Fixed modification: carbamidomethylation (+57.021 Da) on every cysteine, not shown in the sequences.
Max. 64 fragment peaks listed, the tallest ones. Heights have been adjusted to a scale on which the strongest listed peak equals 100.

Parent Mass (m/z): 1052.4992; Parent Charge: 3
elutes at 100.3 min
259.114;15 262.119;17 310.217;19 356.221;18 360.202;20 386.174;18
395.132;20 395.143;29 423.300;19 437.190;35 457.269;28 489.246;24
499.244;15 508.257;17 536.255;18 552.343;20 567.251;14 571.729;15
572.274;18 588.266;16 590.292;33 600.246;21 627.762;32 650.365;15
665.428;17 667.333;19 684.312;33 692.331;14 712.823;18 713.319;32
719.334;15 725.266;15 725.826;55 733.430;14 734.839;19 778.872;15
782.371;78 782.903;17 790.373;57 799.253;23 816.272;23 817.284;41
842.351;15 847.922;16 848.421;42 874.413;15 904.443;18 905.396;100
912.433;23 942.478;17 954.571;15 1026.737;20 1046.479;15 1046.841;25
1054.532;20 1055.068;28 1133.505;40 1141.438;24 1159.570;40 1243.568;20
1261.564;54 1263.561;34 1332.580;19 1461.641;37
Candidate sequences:
1. ACYFCNPDIILTLLEAGADIDAETEQGR (0.90)
Elemental formula: C135H211N35O48S2; Error: +5.4 ppm; Intensity explained: 38%; Bonds covered: 13 of 27; Protein match: Uncharacterized protein (BJG266_LOCUS49693, A0A816A3S5); Position in protein: 67-94; Order not shown by the fragments: A1-Y3, F4-N6, P7-I9, I10-L14, G17-A18, D19-I20, Q26-R28
Explained peaks: y3 (360.202) | y4 (489.246) | y5 (590.292) | y6 (719.334) | y7 (790.373) | y8 (905.396) | y10 (1133.505) | y10^2 (567.251) | y12 (1261.564) | y13 (1332.580) | y14 (1461.641) | b3 (395.143) | b6 (816.272) | b9 (1141.438) | y5-H2O (572.274) | y12-H2O (1243.568) | y15-H2O^2 (778.872) | y18-H2O^2 (942.478) | b6-NH3 (799.253) | p-H2O^3 (1046.479) | internal PDIIL (552.343)

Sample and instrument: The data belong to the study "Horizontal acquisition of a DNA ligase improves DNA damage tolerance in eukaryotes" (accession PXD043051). This sample is of Adineta vaga origin. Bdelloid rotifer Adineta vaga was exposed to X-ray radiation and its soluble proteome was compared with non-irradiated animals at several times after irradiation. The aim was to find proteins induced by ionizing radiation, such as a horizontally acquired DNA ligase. Recorded for this sample: material: whole animal soluble protein extract. The protease used was trypsin. MS/MS acquired on timsTOF Pro.